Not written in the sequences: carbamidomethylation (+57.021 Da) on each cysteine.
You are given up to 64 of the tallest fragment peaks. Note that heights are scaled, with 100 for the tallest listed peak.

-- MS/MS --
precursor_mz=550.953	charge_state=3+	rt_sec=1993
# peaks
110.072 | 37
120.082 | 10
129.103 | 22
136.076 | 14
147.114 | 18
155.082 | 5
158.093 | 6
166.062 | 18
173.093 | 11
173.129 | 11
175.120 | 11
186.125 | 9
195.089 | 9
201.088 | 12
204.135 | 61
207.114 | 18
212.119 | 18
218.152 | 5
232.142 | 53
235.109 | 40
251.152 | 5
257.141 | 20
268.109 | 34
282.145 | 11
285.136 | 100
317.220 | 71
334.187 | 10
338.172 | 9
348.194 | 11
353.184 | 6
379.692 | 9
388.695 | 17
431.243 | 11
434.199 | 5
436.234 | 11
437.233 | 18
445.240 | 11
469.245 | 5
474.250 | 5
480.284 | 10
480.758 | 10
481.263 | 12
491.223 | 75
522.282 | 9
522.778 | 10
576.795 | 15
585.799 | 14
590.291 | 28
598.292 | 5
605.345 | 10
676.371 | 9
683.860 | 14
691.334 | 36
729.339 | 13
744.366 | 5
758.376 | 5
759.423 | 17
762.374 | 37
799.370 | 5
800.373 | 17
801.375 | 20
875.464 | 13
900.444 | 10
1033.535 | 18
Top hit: FHPVHGTLATVGSDGR (confidence 99%)
Modified residues: none | Monoisotopic mass: 1649.8274 Da | From protein: mRNA export factor RAE1 (RAE1, P78406) | Position in protein: 281-296 | Taxon: Homo sapiens | Measured neutral mass: 1649.837 Da | Order not shown by the fragments: F1-H2, P3-V4, S13-D14
Interpreted peaks:
y1 175.120
y2 232.142
y4 434.199
y5 491.223
y6 590.291
y7 691.334
y8 762.374
y9 875.464
y11 1033.535
y12++ 585.799
y14++ 683.860
b2 285.136
b4 481.263
b6++ 338.172
b7++ 388.695
b8++ 445.240
b9++ 480.758
y1-NH3 158.093
y8-H2O 744.366
y12-H2O++ 576.795
b7-H2O 758.376
b7-H2O++ 379.692
b8-H2O++ 436.234
b10-H2O++ 522.282
a2 257.141
internal AT-H2O 155.082
internal AT 173.093
internal HG 195.089
internal HPV 334.187
internal PVHGTL 605.345
imm H 110.072
imm F 120.082

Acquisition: Taxon: Homo sapiens. For these spectra the fragmentation method was HCD.